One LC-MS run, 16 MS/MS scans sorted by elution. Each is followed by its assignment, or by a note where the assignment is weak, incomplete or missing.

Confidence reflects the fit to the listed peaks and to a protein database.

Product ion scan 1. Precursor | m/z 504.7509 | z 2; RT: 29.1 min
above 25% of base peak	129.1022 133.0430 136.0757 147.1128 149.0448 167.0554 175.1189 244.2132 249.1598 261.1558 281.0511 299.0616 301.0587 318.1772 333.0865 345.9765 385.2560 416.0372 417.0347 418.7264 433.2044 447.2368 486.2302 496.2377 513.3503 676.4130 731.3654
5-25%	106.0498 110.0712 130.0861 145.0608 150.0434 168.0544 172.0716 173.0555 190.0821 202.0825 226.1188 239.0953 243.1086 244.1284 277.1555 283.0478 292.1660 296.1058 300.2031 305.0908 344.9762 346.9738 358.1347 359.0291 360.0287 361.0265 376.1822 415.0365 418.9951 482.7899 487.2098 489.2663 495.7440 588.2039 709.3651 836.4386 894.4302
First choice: N(+0.98)GC(+57.02)YKPLR, very high, 99%
Mods: deamidation on N1 and carbamidomethylation on C3
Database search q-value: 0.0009
Precursor neutral mass: 1007.487 Da
Annotated peaks: 385.2560 y3 | 136.0757 immonium Y | 676.4130 y5 | 513.3503 y4 | 447.2368 y7^2+ | 175.1189 y1 | 133.0430 immonium C(cam) | 333.0865 b3 | 418.7264 y6^2+ | 496.2377 p-NH3^2+ | 305.0908 a3 | 495.7440 p-H2O^2+ | 836.4386 y6 | 145.0608 a2 | 173.0555 b2

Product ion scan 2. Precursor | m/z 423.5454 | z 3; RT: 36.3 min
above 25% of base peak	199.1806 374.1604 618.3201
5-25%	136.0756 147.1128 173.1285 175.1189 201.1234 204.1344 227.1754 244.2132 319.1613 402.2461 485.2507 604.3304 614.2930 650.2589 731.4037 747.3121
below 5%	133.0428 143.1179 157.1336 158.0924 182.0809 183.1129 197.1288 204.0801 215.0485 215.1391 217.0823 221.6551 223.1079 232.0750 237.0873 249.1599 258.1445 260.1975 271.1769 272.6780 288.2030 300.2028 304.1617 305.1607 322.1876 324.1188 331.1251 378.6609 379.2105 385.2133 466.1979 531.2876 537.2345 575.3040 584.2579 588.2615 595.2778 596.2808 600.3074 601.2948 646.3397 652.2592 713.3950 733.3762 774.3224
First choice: IKEVFDAM(+15.99)N(+0.98)GK, moderate, 70%; else none of these, very low, 30%
Precursor neutral mass: 1267.614 Da
Annotated peaks: 147.1128 y1 | 204.1344 y2 | 319.1613 y3 | 652.2592 y6 | 537.2345 y5 | 466.1979 y4 | 588.2615 y6-CH4SO

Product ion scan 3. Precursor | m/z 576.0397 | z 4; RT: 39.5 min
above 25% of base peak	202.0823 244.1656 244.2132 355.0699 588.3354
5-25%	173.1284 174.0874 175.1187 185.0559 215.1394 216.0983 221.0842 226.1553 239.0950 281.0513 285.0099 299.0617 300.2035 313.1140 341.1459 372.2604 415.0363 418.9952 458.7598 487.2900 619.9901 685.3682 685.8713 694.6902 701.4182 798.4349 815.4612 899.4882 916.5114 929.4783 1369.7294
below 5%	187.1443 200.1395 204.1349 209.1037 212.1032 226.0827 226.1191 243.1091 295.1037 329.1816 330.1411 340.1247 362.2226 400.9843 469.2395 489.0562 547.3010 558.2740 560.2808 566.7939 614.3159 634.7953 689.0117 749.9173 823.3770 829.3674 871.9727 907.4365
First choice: SNQGGN(+0.98)GSTKPNELTNLTDKPK, high, 90%
Mods: deamidation on N6
Protein: Rab family GTPase (EHI_153690, A0A8U0WNZ6)
Precursor neutral mass: 2300.130 Da
Annotated peaks: 588.3354 y5 | 244.1656 y2 | 202.0823 b2 | 916.5114 y8 | 815.4612 y7 | 185.0559 b2-NH3 | 701.4182 y6 | 372.2604 y3 | 487.2900 y4 | 685.8713 y12^2+ isotope | 226.1553 y2-H2O | 341.1459 int. PNE | 458.7598 y8^2+ | 1369.7294 y12 | 685.3682 y12^2+ | 899.4882 y8-NH3 | 174.0874 a2 | 929.4783 y17^2+ | 619.9901 y17^3+ | 313.1140 b3-NH3 | 798.4349 y7-NH3 | 243.1091 int. QGG | 330.1411 b3 | 469.2395 int. KPNE | 871.9727 y16^2+ | 329.1816 int. LTN

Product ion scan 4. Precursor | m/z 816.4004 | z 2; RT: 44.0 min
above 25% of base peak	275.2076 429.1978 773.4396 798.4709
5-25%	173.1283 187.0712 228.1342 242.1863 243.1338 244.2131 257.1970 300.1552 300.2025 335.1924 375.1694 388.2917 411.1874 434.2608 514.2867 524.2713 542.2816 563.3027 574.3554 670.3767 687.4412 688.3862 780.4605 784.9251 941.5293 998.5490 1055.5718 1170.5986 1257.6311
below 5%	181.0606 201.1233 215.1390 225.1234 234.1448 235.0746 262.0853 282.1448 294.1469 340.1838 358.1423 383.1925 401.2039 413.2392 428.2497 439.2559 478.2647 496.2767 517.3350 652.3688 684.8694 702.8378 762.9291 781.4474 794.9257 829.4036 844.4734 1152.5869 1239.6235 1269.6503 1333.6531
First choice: LNM(+15.99)SN(+0.98)GGPAPIEVTSK, very high, 99%
Mods: oxidation on M3 and deamidation on N5
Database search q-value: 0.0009
Protein: Phosphoglucomutase (PGM, O15820)
Precursor neutral mass: 1630.786 Da
Annotated peaks: 773.4396 y7 | 1257.6311 y13 | 1170.5986 y12 | 941.5293 y9 | 1055.5718 y11 | 335.1924 y3 | 228.1342 b2 | 998.5490 y10 | 563.3027 y5 | 434.2608 y4 | 375.1694 b3 | 234.1448 y2 | 439.2559 int. PIEV | 340.1838 int. PIE | 1239.6235 y13-H2O | 702.8378 y14^2+ | 358.1423 b3-NH3 | 1152.5869 y12-H2O | 844.4734 y8

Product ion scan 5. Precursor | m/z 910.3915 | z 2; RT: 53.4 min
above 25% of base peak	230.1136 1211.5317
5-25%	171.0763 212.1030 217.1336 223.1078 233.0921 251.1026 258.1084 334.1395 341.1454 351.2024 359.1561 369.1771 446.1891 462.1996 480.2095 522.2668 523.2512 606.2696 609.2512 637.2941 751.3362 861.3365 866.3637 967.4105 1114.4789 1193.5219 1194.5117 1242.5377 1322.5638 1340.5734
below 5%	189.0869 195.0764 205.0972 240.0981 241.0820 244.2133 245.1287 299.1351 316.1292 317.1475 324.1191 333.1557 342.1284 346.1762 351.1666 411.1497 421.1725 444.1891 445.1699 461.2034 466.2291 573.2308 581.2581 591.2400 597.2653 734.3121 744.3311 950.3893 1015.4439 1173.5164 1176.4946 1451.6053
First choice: YSTQEPFTDNNGN(+0.98)GFK, high, 95%; else YSTQEPFTDNN(+0.98)GNGFK, very low, 5%
The peaks do not settle the modification site.
Mods: deamidation on N13
Protein: Uncharacterized protein (EHI_069560, C4LWP4)
Precursor neutral mass: 1818.768 Da
Annotated peaks, taking the likeliest candidate: 1211.5317 y11 | 230.1136 int. TQ | 967.4105 y9 | 751.3362 y7 | 1194.5117 y11-NH3 | 258.1084 int. QE | 251.1026 b2 | 359.1561 int. TQE | 334.1395 b3-H2O | 866.3637 y8 | 1340.5734 y12 | 637.2941 y6 | 223.1078 a2 | 606.2696 y11^2+ | 212.1030 int. TQ-H2O | 1193.5219 y11-H2O | 1114.4789 y10 | 351.2024 y3 | 609.2512 b5 | 1322.5638 y12-H2O | 341.1454 int. TQE-H2O | 446.1891 int. STQE | 233.0921 b2-H2O | 462.1996 b4-H2O | 523.2512 y5 | 480.2095 b4 | 171.0763 int. ST-H2O | 217.1336 int. PF-CO | 299.1351 int. STQ-H2O | 461.2034 int. PFTD | 240.0981 int. QE-H2O | 317.1475 int. STQ | 734.3121 y7-NH3 | 1451.6053 y13-NH3 | 591.2400 b5-H2O | 245.1287 int. PF | 205.0972 int. GF | 597.2653 y11-H2O^2+ | 466.2291 y4 | 445.1699 int. TDNN | 189.0869 int. ST | 581.2581 a5 | 950.3893 y9-NH3 | 346.1762 int. PFT

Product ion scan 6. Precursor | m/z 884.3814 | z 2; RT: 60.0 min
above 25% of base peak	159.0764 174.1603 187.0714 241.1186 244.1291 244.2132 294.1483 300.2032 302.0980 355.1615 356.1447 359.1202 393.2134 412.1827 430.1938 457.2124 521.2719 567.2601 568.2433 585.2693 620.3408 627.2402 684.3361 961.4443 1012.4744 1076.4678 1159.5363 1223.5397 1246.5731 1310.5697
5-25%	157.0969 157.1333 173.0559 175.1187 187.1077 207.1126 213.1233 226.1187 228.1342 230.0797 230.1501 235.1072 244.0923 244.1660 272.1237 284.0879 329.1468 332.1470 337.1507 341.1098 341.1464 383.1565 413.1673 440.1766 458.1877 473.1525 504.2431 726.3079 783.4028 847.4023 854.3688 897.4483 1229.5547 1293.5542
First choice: GEN(+0.98)GVSFDNYVQYM(+15.99)K, very high, 99%
Mods: deamidation on N3 and oxidation on M14
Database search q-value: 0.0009
Protein: Calponin homology domain protein, putative (EHI_199000, C4LWU6)
Precursor neutral mass: 1766.748 Da
Annotated peaks: 1246.5731 y10-CH4SO | 1310.5697 y10 | 187.0714 b2 | 585.2693 y4 | 457.2124 y3 | 430.1938 a5 | 294.1483 y2 | 159.0764 a2 | 359.1202 b4 | 684.3361 y5 | 244.1291 int. GVS | 1159.5363 y9-CH4SO | 1012.4744 y8-CH4SO | 521.2719 y4-CH4SO | 1223.5397 y9 | 1076.4678 y8 | 567.2601 y4-H2O | 393.2134 y3-CH4SO | 568.2433 y4-NH3 | 302.0980 b3 | 620.3408 y5-CH4SO | 961.4443 y7 | 226.1187 int. GVS-H2O | 284.0879 b3-H2O | 847.4023 y6 | 897.4483 y7-CH4SO | 157.0969 int. GV | 272.1237 int. N(+0.98)GV | 207.1126 int. SF-CO | 440.1766 b5-H2O | 783.4028 y6-CH4SO | 341.1098 b4-H2O | 235.1072 int. SF | 230.1501 y2-CH4SO | 173.0559 int. N(+0.98)G | 458.1877 b5 | 228.1342 int. VQ | 187.1077 int. VS

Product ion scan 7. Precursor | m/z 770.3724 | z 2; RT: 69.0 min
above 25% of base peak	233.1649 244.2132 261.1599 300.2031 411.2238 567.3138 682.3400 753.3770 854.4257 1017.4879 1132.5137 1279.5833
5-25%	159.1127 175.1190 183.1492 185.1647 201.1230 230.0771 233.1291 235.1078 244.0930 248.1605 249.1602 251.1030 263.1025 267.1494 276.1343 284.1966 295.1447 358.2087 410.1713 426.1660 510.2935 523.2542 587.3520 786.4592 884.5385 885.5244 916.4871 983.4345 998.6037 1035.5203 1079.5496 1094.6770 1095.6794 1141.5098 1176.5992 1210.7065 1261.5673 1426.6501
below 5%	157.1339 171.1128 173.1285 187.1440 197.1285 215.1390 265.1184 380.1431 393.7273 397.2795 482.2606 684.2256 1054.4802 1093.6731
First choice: IFFDYTAN(+0.98)GVYTK, very high, 99%
Mods: deamidation on N8
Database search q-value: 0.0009
Protein: Molybdenum cofactor sulfurase putative (EHI_194600, C4LZX1)
Precursor neutral mass: 1538.730 Da
Annotated peaks: 233.1649 a2 | 261.1599 b2 | 682.3400 y6 | 1279.5833 y11 | 854.4257 y8 | 567.3138 y5 | 1132.5137 y10 | 753.3770 y7 | 411.2238 y3 | 1017.4879 y9 | 410.1713 int. FFD | 244.0930 int. AN(+0.98)G | 267.1494 int. FF-CO | 248.1605 y2 | 263.1025 int. FD | 1426.6501 y12 | 235.1078 int. FD-CO | 1261.5673 y11-H2O | 295.1447 int. FF | 426.1660 int. FDY | 523.2542 b4 | 510.2935 y4 | 380.1431 int. DYT | 265.1184 int. YT

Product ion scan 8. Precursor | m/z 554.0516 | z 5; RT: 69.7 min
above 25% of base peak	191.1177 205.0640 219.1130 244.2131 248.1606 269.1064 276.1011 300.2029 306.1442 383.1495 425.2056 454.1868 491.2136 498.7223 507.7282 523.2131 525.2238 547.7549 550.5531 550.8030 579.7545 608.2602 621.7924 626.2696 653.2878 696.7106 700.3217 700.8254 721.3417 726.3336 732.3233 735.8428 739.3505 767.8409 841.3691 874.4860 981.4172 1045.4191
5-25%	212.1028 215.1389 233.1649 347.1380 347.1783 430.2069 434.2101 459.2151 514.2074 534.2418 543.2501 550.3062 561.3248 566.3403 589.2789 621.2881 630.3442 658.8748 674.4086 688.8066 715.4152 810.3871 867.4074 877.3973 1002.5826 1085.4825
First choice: MHNAATIAGM(+15.99)AFASAFLGM(+31.99)DHSMAHK, low, 50%; else MHNAATIAGM(+15.99)AFASAFLGMDHSM(+31.99)AHK, very low, 35%; else none of these, very low, 15%
The peaks do not settle the modification site.
Precursor neutral mass: 2765.222 Da
Annotated peaks, taking the likeliest candidate: 608.2602 b6-H2O | 523.2131 y9^2+ | 626.2696 b6 | 579.7545 y10^2+ | 276.1011 int. AGM(+15.99) | 653.2878 y11^2+ | 269.1064 b2 | 525.2238 b5 | 454.1868 b4 | 205.0640 int. GM(+15.99) | 732.3233 y13^2+ | 191.1177 int. AF-CO | 306.1442 int. FAS | 767.8409 y14^2+ | 1045.4191 y9 | 721.3417 b7-H2O | 498.7223 b10-H2O^2+ | 739.3505 b7 | 219.1130 int. AF | 425.2056 b9-H2O^2+ | 841.3691 y15^2+ | 383.1495 b3 | 507.7282 b10^2+ | 215.1389 int. TI | 534.2418 b11-H2O^2+ | 347.1380 int. AGM(+15.99)A | 434.2101 b9^2+ | 688.8066 y12^2+ | 867.4074 b9 | 543.2501 b11^2+ | 1085.4825 b11 | 514.2074 y9-H2O^2+ | 810.3871 b8

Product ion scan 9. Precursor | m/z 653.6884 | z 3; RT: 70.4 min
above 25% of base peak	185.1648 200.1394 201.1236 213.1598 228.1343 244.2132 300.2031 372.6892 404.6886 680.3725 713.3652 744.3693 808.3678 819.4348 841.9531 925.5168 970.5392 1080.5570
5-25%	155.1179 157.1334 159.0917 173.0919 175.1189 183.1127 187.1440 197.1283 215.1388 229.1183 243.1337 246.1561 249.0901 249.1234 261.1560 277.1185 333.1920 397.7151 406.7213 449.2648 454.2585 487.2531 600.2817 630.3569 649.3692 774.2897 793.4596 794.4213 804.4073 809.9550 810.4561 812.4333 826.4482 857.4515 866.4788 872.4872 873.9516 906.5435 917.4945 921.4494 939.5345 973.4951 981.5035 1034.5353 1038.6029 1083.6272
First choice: VLTM(+15.99)LTHIIIPMM(+31.99)LER, very low, 20%; else VLTM(+15.99)LTHIIIPM(+31.99)MLER, very low, 20%; else none of these, low, 60%
The peaks do not settle the modification site.
Precursor neutral mass: 1958.043 Da
Annotated peaks, taking the likeliest candidate: 185.1648 a2 | 808.3678 y6 | 404.6886 y6^2+ | 213.1598 b2 | 841.9531 y14-CH4SO^2+ | 925.5168 b8 | 812.4333 b7 | 175.1189 y1 | 1038.6029 b9 | 1034.5353 y8 | 921.4494 y7 | 873.9516 y14^2+ | 397.7151 b7-H2O^2+ | 454.2585 b8-H2O^2+ | 794.4213 b7-H2O | 406.7213 b7^2+

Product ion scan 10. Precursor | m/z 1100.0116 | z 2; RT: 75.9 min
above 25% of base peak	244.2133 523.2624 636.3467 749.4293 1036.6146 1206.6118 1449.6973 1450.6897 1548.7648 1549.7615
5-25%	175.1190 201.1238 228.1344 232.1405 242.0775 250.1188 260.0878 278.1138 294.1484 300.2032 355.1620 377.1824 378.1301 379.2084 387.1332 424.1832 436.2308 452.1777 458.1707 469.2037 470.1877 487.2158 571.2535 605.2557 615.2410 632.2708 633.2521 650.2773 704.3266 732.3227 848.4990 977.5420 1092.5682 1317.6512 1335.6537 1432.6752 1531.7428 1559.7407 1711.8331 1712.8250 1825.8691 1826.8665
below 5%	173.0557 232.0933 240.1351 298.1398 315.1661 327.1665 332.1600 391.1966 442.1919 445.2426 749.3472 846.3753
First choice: DGSLNYVN(+0.98)ENDEVLISGFGR, moderate, 65%; else DGSLNYVNENDEVLISGFGR selected as M+1, very low, 30%
Deamidation and a 13C precursor both add about 1 Da.
Protein: 40S ribosomal protein S23, putative (EHI_020310, C4M5B7)
Precursor neutral mass: 2198.009 Da
Annotated peaks, taking the likeliest candidate: 1450.6897 y13 | 523.2624 y5 | 1549.7615 y14 | 749.4293 y7 | 1206.6118 y11 | 636.3467 y6 | 1712.8250 y15 | 1335.6537 y12 | 260.0878 b3 | 977.5420 y9 | 650.2773 b6 | 436.2308 y4 | 470.1877 b5-NH3 | 1826.8665 y16 | 848.4990 y8 | 633.2521 b6-NH3 | 1432.6752 y13-H2O | 232.1405 y2 | 1092.5682 y10 | 487.2158 b5 | 278.1138 int. NY | 242.0775 b3-H2O | 355.1620 b4-H2O | 250.1188 int. NY-CO | 175.1190 y1 | 228.1344 int. LN | 1531.7428 y14-H2O | 632.2708 b6-H2O | 377.1824 int. NYV | 1317.6512 y12-H2O | 469.2037 b5-H2O | 732.3227 b7-NH3 | 379.2084 y3 | 201.1238 int. SL | 391.1966 int. LNY | 315.1661 int. SLN | 173.0557 b2 | 749.3472 b7 | 232.0933 a3

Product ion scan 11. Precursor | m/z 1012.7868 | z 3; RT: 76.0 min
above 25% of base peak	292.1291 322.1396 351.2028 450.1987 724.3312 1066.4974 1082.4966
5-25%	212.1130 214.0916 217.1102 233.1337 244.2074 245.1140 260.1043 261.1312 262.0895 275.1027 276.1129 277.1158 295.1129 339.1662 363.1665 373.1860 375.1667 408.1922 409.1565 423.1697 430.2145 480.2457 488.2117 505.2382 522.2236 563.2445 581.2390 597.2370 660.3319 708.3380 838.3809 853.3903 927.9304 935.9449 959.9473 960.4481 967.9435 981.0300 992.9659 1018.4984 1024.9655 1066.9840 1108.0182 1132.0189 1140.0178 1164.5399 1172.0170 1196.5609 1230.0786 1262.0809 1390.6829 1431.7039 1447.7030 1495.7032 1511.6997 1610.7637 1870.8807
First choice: SAYQMIFM(+31.99)NPYYGPMKPFNPM(+15.99)EFGK, very low, 35%; else none of these, moderate, 65%
Precursor neutral mass: 3035.339 Da
Annotated peaks: 351.2028 y3 | 322.1396 b3 | 450.1987 b4 | 1082.4966 y9 | 724.3312 y6 | 581.2390 b5 | 1140.0178 y19-CH4SO^2+ | 1018.4984 y9-CH4SO | 660.3319 y6-CH4SO | 480.2457 y4 | 960.4481 y16^2+ isotope | 423.1697 int. YQM | 1495.7032 y13 | 1172.0170 y19^2+ | 838.3809 y7 | 959.9473 y16^2+ | 375.1667 int. NPY | 1431.7039 y13-CH4SO | 363.1665 int. AYQ

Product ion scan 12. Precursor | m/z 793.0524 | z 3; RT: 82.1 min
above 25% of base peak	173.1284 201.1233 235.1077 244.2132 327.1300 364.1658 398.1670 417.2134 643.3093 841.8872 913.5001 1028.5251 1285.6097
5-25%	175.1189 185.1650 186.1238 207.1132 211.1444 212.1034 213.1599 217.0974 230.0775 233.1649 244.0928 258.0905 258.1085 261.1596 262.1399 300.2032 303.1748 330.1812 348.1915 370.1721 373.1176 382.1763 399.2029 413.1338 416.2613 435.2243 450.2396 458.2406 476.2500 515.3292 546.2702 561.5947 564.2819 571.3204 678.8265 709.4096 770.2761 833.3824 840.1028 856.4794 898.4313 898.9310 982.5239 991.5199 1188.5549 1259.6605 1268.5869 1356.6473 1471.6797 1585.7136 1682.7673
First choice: SIFSFLPNDAPC(+57.02)N(+0.98)GFGHVLQR, very high, 99%
Mods: carbamidomethylation on C12 and deamidation on N13
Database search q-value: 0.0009
Protein: Copine, putative (EHI_140260, C4M474)
Precursor neutral mass: 2376.135 Da
Annotated peaks: 173.1284 a2 | 1285.6097 y11 | 841.8872 y15^2+ | 913.5001 y8 | 327.1300 int. PND | 201.1233 b2 | 398.1670 int. PNDA | 643.3093 y11^2+ | 1028.5251 y9 | 364.1658 int. FSF-H2O | 417.2134 b4-H2O | 235.1077 int. FS | 1356.6473 y12 | 348.1915 b3 | 175.1189 y1 | 416.2613 y3 | 833.3824 y15-NH3^2+ | 233.1649 int. IF-CO | 564.2819 b5-H2O | 382.1763 int. FSF | 185.1650 int. VL-CO | 898.9310 y16^2+ isotope | 678.8265 y12^2+ | 303.1748 y2 | 212.1034 int. PN | 1682.7673 y15 | 1188.5549 y10 | 709.4096 y6 | 261.1596 int. IF | 856.4794 y7 | 515.3292 y4 | 330.1812 b3-H2O | 207.1132 int. FS-CO | 435.2243 b4 | 898.4313 y16^2+ | 1471.6797 y13 | 258.0905 int. PC(+57.02) | 1268.5869 y11-NH3 | 373.1176 int. PC(+57.02)N(+0.98) | 213.1599 int. VL | 1585.7136 y14 | 217.0974 int. FS-H2O | 230.0775 int. ND | 211.1444 int. LP

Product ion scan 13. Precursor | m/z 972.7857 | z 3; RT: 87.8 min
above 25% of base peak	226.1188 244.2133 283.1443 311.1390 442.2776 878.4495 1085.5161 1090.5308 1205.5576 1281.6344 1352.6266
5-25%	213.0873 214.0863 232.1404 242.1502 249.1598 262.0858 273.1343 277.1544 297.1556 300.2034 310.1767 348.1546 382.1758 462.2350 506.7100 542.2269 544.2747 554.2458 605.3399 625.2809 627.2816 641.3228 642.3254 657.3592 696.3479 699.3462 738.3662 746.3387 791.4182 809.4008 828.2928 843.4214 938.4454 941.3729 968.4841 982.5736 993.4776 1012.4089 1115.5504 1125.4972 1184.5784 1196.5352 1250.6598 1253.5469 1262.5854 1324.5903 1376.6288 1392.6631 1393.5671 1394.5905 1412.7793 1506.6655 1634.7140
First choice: YLVEHGPTAFM(+15.99)NWFDPDSWYPLGR selected as M+2, very high, 99%
Mods: oxidation on M11
Precursor neutral mass: 2915.335 Da (M+2 peak)
Annotated peaks: 1090.5308 y9 | 442.2776 y4 | 878.4495 y7 | 1205.5576 y10 | 1352.6266 y11 | 605.3399 y5 | 249.1598 a2 | 1115.5504 b10 | 1376.6288 b12 | 277.1544 b2 | 968.4841 b9 | 993.4776 y8 | 1262.5854 b11 | 642.3254 b5 | 699.3462 b6 | 791.4182 y6 | 1196.5352 y20-H2O^2+ | 232.1404 y2

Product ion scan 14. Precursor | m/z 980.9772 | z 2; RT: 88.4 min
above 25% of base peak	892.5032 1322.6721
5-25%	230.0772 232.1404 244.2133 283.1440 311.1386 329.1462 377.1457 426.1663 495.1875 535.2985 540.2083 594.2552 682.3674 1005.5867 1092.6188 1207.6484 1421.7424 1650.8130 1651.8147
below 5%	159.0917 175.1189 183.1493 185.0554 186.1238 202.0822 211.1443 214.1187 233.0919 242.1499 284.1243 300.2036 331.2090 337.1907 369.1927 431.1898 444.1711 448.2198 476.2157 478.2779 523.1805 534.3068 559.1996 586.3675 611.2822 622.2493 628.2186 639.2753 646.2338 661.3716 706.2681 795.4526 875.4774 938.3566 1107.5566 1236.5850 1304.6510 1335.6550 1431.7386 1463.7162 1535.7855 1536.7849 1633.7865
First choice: YFN(+0.98)NVDDSIPLFGFVGR, very high, 99%
Mods: deamidation on N3
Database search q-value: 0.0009
Protein: Glycosyltransferase, putative (EHI_085980, C4M353)
Precursor neutral mass: 1959.940 Da
Annotated peaks: 892.5032 y8 | 1322.6721 y12 | 283.1440 a2 | 1092.6188 y10 | 1207.6484 y11 | 535.2985 y5 | 230.0772 int. N(+0.98)N | 1651.8147 y15 isotope | 1421.7424 y13 | 1650.8130 y15 | 1005.5867 y9 | 311.1386 b2 | 682.3674 y6 | 232.1404 y2 | 329.1462 int. N(+0.98)NV | 426.1663 b3 | 540.2083 b4 | 377.1457 int. FN(+0.98)N | 1536.7849 y14 isotope | 175.1189 y1 | 639.2753 b5 | 875.4774 y8-NH3 | 331.2090 y3 | 1535.7855 y14 | 611.2822 a5 | 444.1711 int. N(+0.98)NVD | 211.1443 int. IP | 795.4526 y7 | 202.0822 int. N(+0.98)N-CO | 661.3716 int. PLFGFV | 183.1493 int. IP-CO | 214.1187 int. NV | 622.2493 b5-NH3 | 476.2157 int. FN(+0.98)NV | 478.2779 y4 | 186.1238 int. NV-CO | 523.1805 b4-NH3 | 1633.7865 y15-NH3 | 938.3566 b8-H2O

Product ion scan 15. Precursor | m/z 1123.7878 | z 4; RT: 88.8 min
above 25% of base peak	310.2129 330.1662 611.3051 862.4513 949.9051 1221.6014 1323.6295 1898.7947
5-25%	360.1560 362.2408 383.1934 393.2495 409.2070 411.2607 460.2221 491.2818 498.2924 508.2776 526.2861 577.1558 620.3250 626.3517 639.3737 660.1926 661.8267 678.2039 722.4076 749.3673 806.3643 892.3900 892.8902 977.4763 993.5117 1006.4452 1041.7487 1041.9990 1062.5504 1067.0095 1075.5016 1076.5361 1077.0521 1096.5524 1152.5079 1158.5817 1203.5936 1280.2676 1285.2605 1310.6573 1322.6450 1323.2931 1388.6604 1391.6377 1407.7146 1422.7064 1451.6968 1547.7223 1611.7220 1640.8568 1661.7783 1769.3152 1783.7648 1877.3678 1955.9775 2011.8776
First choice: VETPVITSQTDIDALQHVLEQYIN(+0.98)GDC(+57.02)ETPFDLEEESKK, high, 90%
Mods: deamidation on N24 and carbamidomethylation on C27
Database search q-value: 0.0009
Protein: Coatomer subunit gamma (EHI_040700, A0A8U0WPW7)
Precursor neutral mass: 4491.122 Da
Annotated peaks: 1221.6014 y10 | 1898.7947 y16 | 611.3051 y10^2+ | 949.9051 y16^2+ | 862.4513 y7 | 310.2129 int. PVI | 330.1662 b3 | 411.2607 int. TPVI | 1322.6450 y11 | 1783.7648 y15 | 892.8902 y15^2+ isotope | 977.4763 y8 | 526.2861 b5 | 661.8267 y11^2+ | 749.3673 y6 | 892.3900 y15^2+ | 362.2408 y3 | 1006.4452 y17^2+ | 508.2776 b5-H2O | 1611.7220 y13 | 1451.6968 y12 | 620.3250 y5 | 806.3643 y13^2+ | 491.2818 y4 | 360.1560 int. PFD | 1285.2605 y33^3+ | 1769.3152 y30^2+ | 2011.8776 y17 | 639.3737 b6 | 626.3517 int. PVITSQ | 722.4076 b7-H2O | 1203.5936 y10-H2O | 409.2070 b4-H2O | 498.2924 a5

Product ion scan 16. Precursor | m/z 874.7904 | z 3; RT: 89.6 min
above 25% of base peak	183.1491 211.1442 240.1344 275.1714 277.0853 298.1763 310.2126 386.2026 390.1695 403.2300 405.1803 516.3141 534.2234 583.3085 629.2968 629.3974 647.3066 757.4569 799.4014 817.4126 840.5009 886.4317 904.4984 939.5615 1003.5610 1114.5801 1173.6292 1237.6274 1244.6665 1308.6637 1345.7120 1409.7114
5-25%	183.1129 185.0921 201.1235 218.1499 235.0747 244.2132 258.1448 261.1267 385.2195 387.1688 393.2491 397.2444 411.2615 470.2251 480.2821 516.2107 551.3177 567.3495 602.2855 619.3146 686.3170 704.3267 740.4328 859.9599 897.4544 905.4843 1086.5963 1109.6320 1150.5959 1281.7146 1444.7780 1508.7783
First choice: GSLM(+15.99)ELGISPIVTASM(+31.99)VMQLLQGAK, low, 50%; else GSLM(+15.99)ELGISPIVTASMVM(+31.99)QLLQGAK, low, 40%
The peaks do not settle the modification site.
Protein: Sec61 alpha subunit, putative (EHI_164500, C4M1T1)
Precursor neutral mass: 2621.349 Da
Annotated peaks, taking the likeliest candidate: 275.1714 y3 | 1237.6274 y11 | 1409.7114 y13 | 403.2300 y4 | 516.3141 y5 | 647.3066 b6 | 183.1491 int. PI-CO | 240.1344 b3-H2O | 211.1442 int. PI | 817.4126 b8 | 629.3974 y6 | 1308.6637 y12 | 298.1763 int. ISP | 757.4569 y7 | 390.1695 int. LM(+15.99)E | 405.1803 b4 | 629.2968 b6-H2O | 277.0853 int. M(+15.99)E | 310.2126 int. PIV | 1114.5801 b11 | 583.3085 b6-CH4SO | 886.4317 b9-H2O | 799.4014 b8-H2O | 534.2234 b5 | 386.2026 y4-NH3 | 258.1448 b3 | 619.3146 y11^2+ | 1508.7783 y14 | 704.3267 b7 | 397.2444 int. SPIV | 1150.5959 y10 | 516.2107 b5-H2O | 385.2195 y4-H2O | 686.3170 b7-H2O | 740.4328 y7-NH3 | 201.1235 y2-NH3 | 218.1499 y2 | 859.9599 y16^2+ | 470.2251 b5-CH4SO | 411.2615 int. ISPI | 387.1688 b4-H2O | 185.0921 int. SP | 261.1267 int. LM(+15.99)

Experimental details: Taxonomy: Entamoeba histolytica HM-1:IMSS. The study asks which proteins bind the Rho small GTPase EhRacM, a negative regulator of macropinocytosis in Entamoeba histolytica. HA-tagged EhRacM and an empty HA vector (mock) were expressed in trophozoites, crosslinked, and immunoprecipitated with anti-HA. Three independent co-IP pairs were analysed by shotgun proteomics. Protein cleavage by trypsin. Analysis was carried out on Orbitrap Fusion Lumos.